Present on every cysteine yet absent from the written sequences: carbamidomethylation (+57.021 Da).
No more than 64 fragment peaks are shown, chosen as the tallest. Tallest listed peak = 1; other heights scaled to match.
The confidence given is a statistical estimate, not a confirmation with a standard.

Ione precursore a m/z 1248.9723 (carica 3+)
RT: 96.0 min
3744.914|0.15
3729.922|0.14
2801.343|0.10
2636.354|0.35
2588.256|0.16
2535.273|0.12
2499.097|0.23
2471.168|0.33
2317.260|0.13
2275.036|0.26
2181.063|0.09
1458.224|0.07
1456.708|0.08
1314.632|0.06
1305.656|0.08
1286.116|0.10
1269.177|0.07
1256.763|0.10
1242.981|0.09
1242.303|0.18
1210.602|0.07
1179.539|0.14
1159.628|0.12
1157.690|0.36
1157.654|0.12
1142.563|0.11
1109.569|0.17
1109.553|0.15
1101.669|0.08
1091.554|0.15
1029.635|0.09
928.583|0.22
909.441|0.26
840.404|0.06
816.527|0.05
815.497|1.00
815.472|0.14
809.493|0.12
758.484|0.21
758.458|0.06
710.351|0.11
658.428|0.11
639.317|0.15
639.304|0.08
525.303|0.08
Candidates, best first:
* NADPQLAQATVTW(diox)NQNTNQFTLVGATIGTGVLAVAK | 0.40
Labelled peaks: 758.484 y(8), 815.497 y(9), 928.583 y(10), 1029.635 y(11), 1157.690 y(13), 1256.763 y(14), 809.493 y(17)^2, 2317.260 y(23), 2535.273 y(24), 2636.354 y(25), 639.304 b(6), 710.351 b(7), 909.441 b(9), 1109.553 b(11), 1210.602 b(12), 2275.036 b(20), 2588.256 b(23), 1091.554 b(11)-H2O, 2471.168 b(22)-H2O, 1242.981 parent-H2O^3, 3744.914 parent

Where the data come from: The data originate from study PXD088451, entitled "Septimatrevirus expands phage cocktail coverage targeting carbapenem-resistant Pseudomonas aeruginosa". Enzyme used for proteolysis: trypsin. Instrument | timsTOF HT.